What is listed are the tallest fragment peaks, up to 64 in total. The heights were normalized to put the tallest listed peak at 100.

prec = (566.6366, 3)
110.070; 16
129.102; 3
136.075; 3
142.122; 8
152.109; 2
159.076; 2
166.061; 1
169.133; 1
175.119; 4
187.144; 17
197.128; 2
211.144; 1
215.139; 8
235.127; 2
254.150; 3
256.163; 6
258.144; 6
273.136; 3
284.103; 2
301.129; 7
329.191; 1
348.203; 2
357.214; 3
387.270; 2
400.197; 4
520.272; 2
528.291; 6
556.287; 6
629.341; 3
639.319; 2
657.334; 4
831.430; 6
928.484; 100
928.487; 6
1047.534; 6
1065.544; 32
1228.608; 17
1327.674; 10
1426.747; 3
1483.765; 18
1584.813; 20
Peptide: ITGVVYHPSNNELVR (secure)
Modifications: none
Elemental formula: C75H120N22O23
Error: -1.0 ppm
Matched intensity: 83%
Bond coverage: 10 of 14
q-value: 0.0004
Observed mass: 1696.888 Da
Order not shown by the fragments: S9-E12, L13-V14
Fragment matches:
928.48 y8
1065.54 y9
1584.81 y14
1483.77 y13
1228.61 y10
187.14 a2
110.07 H immonium
1327.67 y11
215.14 b2
301.13 internal YH
831.43 y7
258.14 internal TGV
1047.53 y9-H2O
400.20 internal VYH
175.12 y1
273.14 internal YH-CO
254.15 b3-H2O
136.08 Y immonium
1426.75 y12
357.21 internal TGVV
387.27 y3
197.13 b2-H2O
159.08 internal TG

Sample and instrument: Cleavage enzyme: trypsin.